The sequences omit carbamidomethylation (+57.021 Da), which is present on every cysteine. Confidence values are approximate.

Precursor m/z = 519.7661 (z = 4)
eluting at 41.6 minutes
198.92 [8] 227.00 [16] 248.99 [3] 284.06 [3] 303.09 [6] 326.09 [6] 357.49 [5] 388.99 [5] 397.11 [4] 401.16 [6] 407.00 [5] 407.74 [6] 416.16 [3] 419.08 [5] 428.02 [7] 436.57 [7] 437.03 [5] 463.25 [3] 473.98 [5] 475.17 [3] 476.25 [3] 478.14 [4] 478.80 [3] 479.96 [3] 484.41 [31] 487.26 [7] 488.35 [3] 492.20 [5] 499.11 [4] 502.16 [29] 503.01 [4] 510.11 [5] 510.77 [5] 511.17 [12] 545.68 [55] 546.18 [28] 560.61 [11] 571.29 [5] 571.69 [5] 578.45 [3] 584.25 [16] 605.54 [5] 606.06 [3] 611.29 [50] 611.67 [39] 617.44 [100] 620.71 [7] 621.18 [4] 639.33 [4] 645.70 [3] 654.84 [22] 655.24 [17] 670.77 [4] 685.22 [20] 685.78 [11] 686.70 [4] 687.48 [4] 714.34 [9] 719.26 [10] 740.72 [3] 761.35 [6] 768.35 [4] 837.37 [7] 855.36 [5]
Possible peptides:
1) IIVAGGQESMSMAPHAAHLR | very high
Modified residues: none
Chemical formula: C88H146N28O26S2
Calculated mass: 2075.0404 Da
Precursor error: -2.5 ppm
Explained intensity: 47%
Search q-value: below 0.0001
Annotation: [(502.16, "y9++"), (545.68, "y10++"), (611.29, "y11++"), (654.84, "y12++"), (719.26, "y13++"), (560.61, "y16+++"), (584.25, "y17+++"), (617.44, "y18+++"), (227.00, "b2+"), (511.17, "b6+"), (639.33, "b7+"), (768.35, "b8+")]

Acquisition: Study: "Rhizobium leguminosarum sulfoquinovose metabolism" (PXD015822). In terms of species, the sample is from Rhizobium cf. leguminosarum. The sample: material: whole cell lysate; treatment: sulfoquinovose. The proteins underwent trypsin digestion. Tandem mass spectra were obtained on LTQ Orbitrap Elite by means of CID fragmentation. Fragments were measured at unit resolution, so match them within 0.5 m/z.